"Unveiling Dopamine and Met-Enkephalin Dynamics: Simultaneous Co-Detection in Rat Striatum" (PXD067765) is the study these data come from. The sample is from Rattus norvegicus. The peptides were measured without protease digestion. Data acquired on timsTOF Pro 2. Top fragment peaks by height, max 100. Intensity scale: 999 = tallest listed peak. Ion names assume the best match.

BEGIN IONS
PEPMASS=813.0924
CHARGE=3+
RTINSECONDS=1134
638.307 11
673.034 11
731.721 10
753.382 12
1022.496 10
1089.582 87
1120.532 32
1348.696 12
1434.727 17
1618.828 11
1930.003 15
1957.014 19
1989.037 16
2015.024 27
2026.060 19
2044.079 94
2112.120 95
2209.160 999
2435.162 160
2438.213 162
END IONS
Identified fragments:
  1089.582 y10
  2015.024 y18
  2112.120 y19 +P
  2209.160 y20 +P
  1348.696 b12
Call: EVPPGPPRYQQVPTDALANKLF
Match probability: 0.60